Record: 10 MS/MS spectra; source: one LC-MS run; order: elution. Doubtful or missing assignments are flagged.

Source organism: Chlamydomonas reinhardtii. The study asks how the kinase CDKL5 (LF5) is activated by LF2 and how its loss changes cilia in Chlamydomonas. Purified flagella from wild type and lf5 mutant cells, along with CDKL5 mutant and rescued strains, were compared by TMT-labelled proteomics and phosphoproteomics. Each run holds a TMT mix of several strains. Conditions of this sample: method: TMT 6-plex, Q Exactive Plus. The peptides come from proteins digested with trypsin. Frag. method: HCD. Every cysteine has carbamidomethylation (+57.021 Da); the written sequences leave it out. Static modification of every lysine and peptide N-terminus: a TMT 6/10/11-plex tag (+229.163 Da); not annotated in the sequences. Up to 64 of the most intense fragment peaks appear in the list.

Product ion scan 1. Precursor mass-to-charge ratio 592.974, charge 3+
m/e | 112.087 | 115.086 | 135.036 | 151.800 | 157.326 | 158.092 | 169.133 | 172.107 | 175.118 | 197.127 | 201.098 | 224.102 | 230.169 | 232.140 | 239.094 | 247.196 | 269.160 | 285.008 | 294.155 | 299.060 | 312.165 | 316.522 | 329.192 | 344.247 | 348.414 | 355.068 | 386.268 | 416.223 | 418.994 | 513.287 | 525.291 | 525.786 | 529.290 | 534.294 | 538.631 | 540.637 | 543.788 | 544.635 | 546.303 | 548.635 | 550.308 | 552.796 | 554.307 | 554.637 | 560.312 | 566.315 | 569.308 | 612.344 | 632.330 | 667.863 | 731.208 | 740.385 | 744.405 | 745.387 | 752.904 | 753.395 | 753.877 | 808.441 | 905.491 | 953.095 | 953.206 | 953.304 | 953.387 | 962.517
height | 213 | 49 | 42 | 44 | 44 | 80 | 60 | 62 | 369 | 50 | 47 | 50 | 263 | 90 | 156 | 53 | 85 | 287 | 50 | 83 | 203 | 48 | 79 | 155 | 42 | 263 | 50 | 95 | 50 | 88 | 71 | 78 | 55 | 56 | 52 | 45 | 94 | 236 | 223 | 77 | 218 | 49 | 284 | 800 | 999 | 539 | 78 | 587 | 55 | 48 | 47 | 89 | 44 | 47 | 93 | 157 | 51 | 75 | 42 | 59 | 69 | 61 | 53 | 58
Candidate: RSS(+79.97)SAGPGRPVSPGR
Probability: 0.45
Other contenders: RS(+79.97)SSAGPGRPVSPGR 0.40; RSSS(+79.97)AGPGRPVSPGR 0.10
The site of the modification is ambiguous.
From protein: Uncharacterized protein (CHLRE_06g289600v5, A0A2K3DQB5)
Position in protein: 1092-1106
Taxon: Chlamydomonas reinhardtii
Fragment matches, assuming the first: precursor-98(3+) = 560.31 | y6 = 612.34 | y1 = 175.12 | intact tag = 230.17 | imm(R-17) = 112.09 | y3-17 = 312.17 | y4 = 416.22 | b14-98(2+) = 752.90 | y2 = 232.14 | y1-17 = 158.09 | y3 = 329.19 | y12(2+) = 569.31 | y8-17 = 808.44 | y10-17 = 962.52 | b9-98(2+) = 534.29 | b1 = 386.27 | y9-17 = 905.49

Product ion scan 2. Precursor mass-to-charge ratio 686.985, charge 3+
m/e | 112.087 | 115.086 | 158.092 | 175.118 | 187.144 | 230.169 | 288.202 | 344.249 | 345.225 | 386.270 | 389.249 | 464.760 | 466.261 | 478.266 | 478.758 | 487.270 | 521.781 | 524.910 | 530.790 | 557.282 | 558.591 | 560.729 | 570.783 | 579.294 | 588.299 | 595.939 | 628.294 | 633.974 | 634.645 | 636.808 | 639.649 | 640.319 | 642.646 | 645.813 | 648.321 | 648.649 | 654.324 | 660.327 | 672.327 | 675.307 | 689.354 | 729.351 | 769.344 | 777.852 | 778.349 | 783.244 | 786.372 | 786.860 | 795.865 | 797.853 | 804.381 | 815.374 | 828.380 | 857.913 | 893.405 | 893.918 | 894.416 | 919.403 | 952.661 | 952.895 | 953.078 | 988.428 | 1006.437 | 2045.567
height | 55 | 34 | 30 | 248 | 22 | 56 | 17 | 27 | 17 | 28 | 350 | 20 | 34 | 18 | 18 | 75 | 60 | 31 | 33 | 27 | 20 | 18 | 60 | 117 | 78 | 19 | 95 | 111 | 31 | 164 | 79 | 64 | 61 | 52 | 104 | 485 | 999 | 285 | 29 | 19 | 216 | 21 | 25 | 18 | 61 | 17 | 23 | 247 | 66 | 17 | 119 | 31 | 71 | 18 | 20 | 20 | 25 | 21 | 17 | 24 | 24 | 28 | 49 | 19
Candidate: RGETS(+79.97)GRSDDNADTIR
Probability: 0.50
Other contenders: RGET(+79.97)SGRSDDNADTIR 0.35; RGETSGRS(+79.97)DDNADTIR 0.10
The site of the modification is ambiguous.
Fragment matches, assuming the first: precursor-98(3+) = 654.32 | y3 = 389.25 | y1 = 175.12 | b13-98(2+) = 786.86 | y6 = 689.35 | b10-98(2+) = 636.81 | y7 = 804.38 | b9-98(2+) = 579.29 | b8-98(2+) = 521.78 | intact tag = 230.17 | imm(R-17) = 112.09 | y9 = 1006.44 | y1-17 = 158.09 | y6-17 = 672.33 | y9-18 = 988.43 | b1 = 386.27 | b15-98(2+) iso1 = 894.42 | y7-18 = 786.37 | b12-98(2+) = 729.35 | y8 = 919.40 | b15-98(2+) = 893.92 | b7-98(2+) = 478.27 | y2 = 288.20

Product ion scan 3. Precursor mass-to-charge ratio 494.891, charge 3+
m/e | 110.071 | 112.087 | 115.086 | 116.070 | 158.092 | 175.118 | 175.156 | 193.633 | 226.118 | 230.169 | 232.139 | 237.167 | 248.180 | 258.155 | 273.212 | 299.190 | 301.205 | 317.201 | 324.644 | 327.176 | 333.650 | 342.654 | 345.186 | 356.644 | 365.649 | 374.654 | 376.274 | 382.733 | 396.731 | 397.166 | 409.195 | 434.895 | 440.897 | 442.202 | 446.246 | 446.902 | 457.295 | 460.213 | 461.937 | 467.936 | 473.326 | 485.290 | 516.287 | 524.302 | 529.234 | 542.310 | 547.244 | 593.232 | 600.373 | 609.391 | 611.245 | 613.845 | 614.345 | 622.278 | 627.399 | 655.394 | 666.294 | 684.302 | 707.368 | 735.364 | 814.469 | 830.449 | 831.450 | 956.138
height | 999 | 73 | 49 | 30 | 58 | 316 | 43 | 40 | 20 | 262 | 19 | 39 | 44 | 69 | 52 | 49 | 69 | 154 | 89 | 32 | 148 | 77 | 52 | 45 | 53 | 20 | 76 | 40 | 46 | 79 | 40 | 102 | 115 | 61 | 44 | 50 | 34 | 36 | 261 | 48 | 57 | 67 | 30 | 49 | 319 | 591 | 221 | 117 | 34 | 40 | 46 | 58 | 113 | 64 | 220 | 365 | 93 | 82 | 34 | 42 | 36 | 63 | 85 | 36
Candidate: SPAGLHS(+79.97)DSM(+15.99)R
Probability: 0.65
Other contenders: SPAGLHSDS(+79.97)M(+15.99)R 0.30
The site of the modification is ambiguous.
From protein: Fibrocystin-L (CHLRE_07g340450v5, A0A2K3DKH4)
Position in protein: 4937-4947
Taxon: Chlamydomonas reinhardtii
Fragment matches, assuming the first: imm(H) = 110.07 | b4 = 542.31 | b5 = 655.39 | y1 = 175.12 | intact tag = 230.17 | a5 = 627.40 | b1 = 317.20 | y5-98 = 593.23 | imm(R-17) = 112.09 | y2-64 = 258.16 | b3 = 485.29 | y1-17 = 158.09 | y6-98(2+) = 365.65 | y3-64 = 345.19 | b4-18 = 524.30 | b6(2+) = 396.73 | y4-64 = 460.21 | a3 = 457.30 | int. PAG = 226.12

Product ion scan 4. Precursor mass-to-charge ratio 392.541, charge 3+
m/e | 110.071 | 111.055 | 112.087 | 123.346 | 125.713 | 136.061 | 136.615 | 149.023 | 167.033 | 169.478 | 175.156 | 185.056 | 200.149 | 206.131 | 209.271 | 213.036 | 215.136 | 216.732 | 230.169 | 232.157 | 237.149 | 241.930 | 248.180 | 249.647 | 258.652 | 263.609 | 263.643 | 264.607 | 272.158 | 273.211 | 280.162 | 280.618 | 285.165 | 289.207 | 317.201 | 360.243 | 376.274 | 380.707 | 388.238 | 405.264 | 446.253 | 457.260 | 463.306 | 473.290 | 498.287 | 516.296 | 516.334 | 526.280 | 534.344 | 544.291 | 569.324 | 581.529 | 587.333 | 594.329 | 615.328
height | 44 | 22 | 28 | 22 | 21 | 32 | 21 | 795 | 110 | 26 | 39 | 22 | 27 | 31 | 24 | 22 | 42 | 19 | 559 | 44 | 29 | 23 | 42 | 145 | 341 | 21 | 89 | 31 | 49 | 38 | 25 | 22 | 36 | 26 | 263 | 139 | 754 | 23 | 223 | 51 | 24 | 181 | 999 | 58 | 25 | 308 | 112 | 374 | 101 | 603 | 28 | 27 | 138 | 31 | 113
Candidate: SAS(+79.97)SASK
Probability: 0.75
Other contenders: SASS(+79.97)ASK 0.20
The site of the modification is ambiguous.
From protein: Uncharacterized protein (CHLRE_11g477100v5, A0A2K3D8F0)
Position in protein: 216-222
Taxon: Chlamydomonas reinhardtii
Fragment matches, assuming the first: y2 = 463.31 | y1 = 376.27 | b4-98 = 544.29 | intact tag = 230.17 | b1 = 317.20 | b2 = 388.24 | b3-98 = 457.26 | a2 = 360.24 | b5-98 = 615.33 | y3-18 = 516.33 | y3 = 534.34 | y2(2+) = 232.16 | a1 = 289.21

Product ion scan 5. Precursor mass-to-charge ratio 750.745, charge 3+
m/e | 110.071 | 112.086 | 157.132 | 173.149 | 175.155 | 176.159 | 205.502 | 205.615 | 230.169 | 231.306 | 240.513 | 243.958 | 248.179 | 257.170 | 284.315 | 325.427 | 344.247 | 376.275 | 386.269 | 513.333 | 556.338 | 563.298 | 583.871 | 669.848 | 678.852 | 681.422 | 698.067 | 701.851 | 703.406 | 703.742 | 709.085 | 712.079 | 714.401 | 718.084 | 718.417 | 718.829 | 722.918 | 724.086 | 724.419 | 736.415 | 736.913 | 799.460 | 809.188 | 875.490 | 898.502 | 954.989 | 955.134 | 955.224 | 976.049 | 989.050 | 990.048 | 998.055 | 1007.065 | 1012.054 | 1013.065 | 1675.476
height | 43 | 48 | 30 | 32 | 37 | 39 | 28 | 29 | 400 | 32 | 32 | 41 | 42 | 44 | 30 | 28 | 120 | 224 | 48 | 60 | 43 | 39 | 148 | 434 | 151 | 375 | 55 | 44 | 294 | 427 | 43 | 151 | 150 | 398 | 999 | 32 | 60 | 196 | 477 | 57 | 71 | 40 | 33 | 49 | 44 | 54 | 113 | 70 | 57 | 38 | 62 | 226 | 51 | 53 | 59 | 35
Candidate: RTS(+79.97)ETAEGAKPAHK
Probability: 0.40
Other contenders: RTSET(+79.97)AEGAKPAHK 0.25; RT(+79.97)SETAEGAKPAHK 0.20
The site of the modification is ambiguous.
From protein: Uncharacterized protein (CHLRE_15g639100v5, A0A2K3CWR1)
Position in protein: 34-47
Taxon: Chlamydomonas reinhardtii
Fragment matches, assuming the first: precursor-98(3+) iso1 = 718.42 | intact tag = 230.17 | precursor-98(3+) = 718.08 | y4 = 681.42 | y1 = 376.28 | y7(2+) = 583.87 | b10-98(2+) iso1 = 736.91 | y2 = 513.33 | b10-98(2+) = 736.42 | b1 = 386.27 | imm(R-17) = 112.09 | y2(2+) = 257.17 | imm(H) = 110.07 | b3-98 = 556.34

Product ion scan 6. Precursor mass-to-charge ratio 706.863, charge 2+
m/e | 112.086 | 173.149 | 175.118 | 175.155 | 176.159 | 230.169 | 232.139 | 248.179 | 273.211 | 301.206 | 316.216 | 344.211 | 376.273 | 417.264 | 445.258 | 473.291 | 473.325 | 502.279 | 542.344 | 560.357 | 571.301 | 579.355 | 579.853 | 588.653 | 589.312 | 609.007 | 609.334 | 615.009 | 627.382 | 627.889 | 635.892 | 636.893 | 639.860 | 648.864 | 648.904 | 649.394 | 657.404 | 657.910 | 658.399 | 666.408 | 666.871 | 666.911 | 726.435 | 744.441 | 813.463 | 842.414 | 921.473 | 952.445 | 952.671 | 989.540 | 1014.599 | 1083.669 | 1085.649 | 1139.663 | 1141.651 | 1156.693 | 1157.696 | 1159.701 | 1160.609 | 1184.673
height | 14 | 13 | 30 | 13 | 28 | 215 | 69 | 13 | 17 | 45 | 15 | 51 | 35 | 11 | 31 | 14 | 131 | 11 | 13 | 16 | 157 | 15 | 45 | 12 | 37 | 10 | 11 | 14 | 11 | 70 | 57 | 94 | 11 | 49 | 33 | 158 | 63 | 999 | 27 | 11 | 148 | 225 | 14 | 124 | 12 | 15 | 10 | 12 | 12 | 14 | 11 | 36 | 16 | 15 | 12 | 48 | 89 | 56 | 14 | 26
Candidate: NTGS(+79.97)PSSPK
Probability: 0.95
Monoisotopic mass: 1411.7114 Da
From protein: Cyclic nucleotide-binding domain-containing protein (CHLRE_07g354650v5, A0A2K3DLJ1)
Position in protein: 2248-2256
Taxon: Chlamydomonas reinhardtii
Fragment matches: intact tag = 230.17 | b4-98 = 571.30 | y2 = 473.33 | y5 = 744.44 | b1 = 344.21 | y1 = 376.27 | b2 = 445.26 | y3 = 560.36 | b7-98 = 842.41 | a1 = 316.22 | y5-18 = 726.44 | y3-18 = 542.34 | y6-98 = 813.46 | a2 = 417.26 | b3 = 502.28

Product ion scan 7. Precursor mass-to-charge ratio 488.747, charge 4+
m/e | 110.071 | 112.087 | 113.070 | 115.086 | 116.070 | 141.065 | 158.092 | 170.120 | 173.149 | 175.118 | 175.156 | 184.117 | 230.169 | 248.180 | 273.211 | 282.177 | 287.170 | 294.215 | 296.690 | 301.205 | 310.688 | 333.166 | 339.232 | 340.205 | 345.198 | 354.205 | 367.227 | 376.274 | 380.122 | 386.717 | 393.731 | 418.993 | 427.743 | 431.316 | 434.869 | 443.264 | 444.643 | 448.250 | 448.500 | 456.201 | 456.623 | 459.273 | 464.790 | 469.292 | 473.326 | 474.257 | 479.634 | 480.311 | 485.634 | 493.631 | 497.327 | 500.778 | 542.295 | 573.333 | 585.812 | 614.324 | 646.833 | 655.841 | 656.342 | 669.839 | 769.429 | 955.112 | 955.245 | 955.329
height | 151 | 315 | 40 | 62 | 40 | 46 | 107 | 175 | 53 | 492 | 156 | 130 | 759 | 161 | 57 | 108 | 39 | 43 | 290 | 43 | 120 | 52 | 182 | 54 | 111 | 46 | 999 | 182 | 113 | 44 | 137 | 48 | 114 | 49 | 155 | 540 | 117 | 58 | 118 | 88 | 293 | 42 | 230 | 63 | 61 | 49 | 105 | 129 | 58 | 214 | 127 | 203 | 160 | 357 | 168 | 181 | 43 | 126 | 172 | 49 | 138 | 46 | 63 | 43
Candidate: HLT(+79.97)GSM(+15.99)DVGRPSTLR
Probability: 0.95
Monoisotopic mass: 1950.9550 Da
From protein: Uncharacterized protein (CHLRE_08g375050v5, A8IZF3)
Position in protein: 256-270
Taxon: Chlamydomonas reinhardtii
Fragment matches: b1 = 367.23 | intact tag = 230.17 | y8(2+) = 443.26 | y1 = 175.12 | y5 = 573.33 | imm(R-17) = 112.09 | y9(2+) = 500.78 | a1 = 339.23 | imm(H) = 110.07 | y7-17 = 769.43 | y7(2+) = 393.73 | b1(2+) = 184.12 | b2 = 480.31 | b4-98(2+) = 310.69 | b3-98(2+) = 282.18 | y1-17 = 158.09 | b5-98(2+) = 354.21 | y5(2+) = 287.17

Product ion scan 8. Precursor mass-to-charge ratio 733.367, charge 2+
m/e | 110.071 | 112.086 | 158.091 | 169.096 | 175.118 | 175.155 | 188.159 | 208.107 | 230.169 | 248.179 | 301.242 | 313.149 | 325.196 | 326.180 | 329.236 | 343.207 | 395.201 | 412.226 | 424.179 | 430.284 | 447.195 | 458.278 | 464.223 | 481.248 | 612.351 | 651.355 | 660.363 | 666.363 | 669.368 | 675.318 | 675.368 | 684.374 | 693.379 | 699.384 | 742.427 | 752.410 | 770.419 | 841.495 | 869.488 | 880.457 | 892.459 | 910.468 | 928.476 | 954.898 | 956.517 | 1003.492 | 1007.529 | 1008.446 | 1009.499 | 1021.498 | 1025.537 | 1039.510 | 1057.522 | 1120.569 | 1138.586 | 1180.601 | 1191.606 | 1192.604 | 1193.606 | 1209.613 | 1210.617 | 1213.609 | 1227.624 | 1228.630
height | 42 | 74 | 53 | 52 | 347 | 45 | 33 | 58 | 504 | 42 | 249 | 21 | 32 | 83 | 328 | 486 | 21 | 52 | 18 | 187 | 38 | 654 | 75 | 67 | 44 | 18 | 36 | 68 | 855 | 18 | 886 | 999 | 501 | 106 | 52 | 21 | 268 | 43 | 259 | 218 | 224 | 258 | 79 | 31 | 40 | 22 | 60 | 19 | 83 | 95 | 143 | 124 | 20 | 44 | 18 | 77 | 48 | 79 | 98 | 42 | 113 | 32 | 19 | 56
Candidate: VEPGSAVSS(+79.97)PAR
Probability: 0.99
Monoisotopic mass: 1464.7177 Da
From protein: Dynein heavy chain (CHLRE_01g021950v5, A0A2K3E6A9)
Position in protein: 2675-2686
Taxon: Chlamydomonas reinhardtii
Fragment matches: precursor-98(2+) = 684.37 | y7-98 = 669.37 | b2 = 458.28 | intact tag = 230.17 | y3 = 343.21 | y1 = 175.12 | b1 = 329.24 | b6 = 770.42 | b7 = 869.49 | y10-98 = 910.47 | a1 = 301.24 | a2 = 430.28 | b9-98 = 1025.54 | y11-98 = 1039.51 | b5 = 699.38 | y3-17 = 326.18 | imm(R-17) = 112.09 | y1-17 = 158.09 | y4-98 = 412.23 | a6 = 742.43 | int. PA = 169.10 | b4 = 612.35 | a7 = 841.50 | b8 = 956.52 | y9-18(2+) = 447.20 | y3-18 = 325.20 | b6-18 = 752.41 | int. PGSA = 313.15 | y10 = 1008.45

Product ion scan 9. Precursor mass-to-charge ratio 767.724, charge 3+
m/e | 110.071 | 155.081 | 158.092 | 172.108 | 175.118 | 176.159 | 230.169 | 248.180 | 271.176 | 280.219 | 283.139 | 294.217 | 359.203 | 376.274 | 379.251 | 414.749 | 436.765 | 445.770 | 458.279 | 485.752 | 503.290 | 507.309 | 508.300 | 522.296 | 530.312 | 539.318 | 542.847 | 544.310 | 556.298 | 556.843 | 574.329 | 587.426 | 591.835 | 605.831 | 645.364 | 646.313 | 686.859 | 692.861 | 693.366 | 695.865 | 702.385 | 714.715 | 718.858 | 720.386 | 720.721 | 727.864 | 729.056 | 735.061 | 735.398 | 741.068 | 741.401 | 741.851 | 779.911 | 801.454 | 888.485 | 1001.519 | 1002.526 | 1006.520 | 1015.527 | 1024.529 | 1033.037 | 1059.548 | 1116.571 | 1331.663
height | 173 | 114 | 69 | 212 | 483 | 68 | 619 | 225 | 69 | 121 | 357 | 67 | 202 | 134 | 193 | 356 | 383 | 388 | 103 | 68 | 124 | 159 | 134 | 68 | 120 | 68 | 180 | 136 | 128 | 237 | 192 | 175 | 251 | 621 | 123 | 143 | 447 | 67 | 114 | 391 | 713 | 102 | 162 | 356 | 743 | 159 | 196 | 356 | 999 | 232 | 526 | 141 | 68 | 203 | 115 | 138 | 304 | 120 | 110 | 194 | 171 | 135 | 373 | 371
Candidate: KTS(+79.97)DSQGGGGSVGAAGASLR
Probability: 0.75
Other contenders: KT(+79.97)SDSQGGGGSVGAAGASLR 0.20
The site of the modification is ambiguous.
From protein: EF-hand domain-containing protein (CHLRE_16g652400v5, A0A2K3CSY2)
Position in protein: 1357-1376
Taxon: Chlamydomonas reinhardtii
Fragment matches, assuming the first: y8 = 702.39 | intact tag = 230.17 | y1 = 175.12 | b4-98(2+) = 436.77 | y14 = 1116.57 | y16 = 1331.66 | precursor-98(3+) = 735.06 | y12 = 1002.53 | y9 = 801.45 | b3-98(2+) = 379.25 | y6 = 574.33 | b1 = 587.43 | b11-18(2+) = 741.85 | b6-98(2+) = 544.31 | y13 = 1059.55 | y5 = 503.29 | y7 = 645.36 | y10 = 888.49 | y1-17 = 158.09 | y2-17 = 271.18 | b4(2+) = 485.75 | b13-98(2+) = 779.91 | b1(2+) = 294.22

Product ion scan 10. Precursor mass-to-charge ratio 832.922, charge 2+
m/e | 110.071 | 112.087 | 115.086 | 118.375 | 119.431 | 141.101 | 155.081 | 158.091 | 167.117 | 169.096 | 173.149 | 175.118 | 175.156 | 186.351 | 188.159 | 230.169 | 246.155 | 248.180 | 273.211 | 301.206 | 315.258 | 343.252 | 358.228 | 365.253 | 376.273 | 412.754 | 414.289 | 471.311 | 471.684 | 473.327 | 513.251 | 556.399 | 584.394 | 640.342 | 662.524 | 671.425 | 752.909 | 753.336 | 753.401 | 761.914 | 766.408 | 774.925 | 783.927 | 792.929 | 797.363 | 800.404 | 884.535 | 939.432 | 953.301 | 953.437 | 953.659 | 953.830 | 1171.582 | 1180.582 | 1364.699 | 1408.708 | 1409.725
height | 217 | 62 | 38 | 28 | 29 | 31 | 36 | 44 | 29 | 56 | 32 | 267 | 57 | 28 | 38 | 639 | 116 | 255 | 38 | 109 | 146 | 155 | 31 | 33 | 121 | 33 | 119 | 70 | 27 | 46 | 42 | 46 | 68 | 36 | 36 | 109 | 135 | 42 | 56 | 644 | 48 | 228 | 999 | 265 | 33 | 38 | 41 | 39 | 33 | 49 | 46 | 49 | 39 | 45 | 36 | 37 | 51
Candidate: LAGLSVGGTS(+79.97)GHGSR
Probability: 0.70
Other contenders: LAGLSVGGT(+79.97)SGHGSR 0.25; LAGLSVGGTSGHGS(+79.97)R 0.05
The site of the modification is ambiguous.
From protein: Uncharacterized protein (CHLRE_07g325751v5, A0A2K3DJH0)
Position in protein: 677-691
Taxon: Chlamydomonas reinhardtii
Fragment matches, assuming the first: precursor-98(2+) = 783.93 | intact tag = 230.17 | y1 = 175.12 | imm(H) = 110.07 | b1 = 343.25 | a1 = 315.26 | b2 = 414.29 | b5 = 671.43 | b3 = 471.31 | b4 = 584.39 | imm(R-17) = 112.09 | a4 = 556.40 | y1-17 = 158.09 | y5 = 513.25 | b8 = 884.54 | y9-98 = 797.36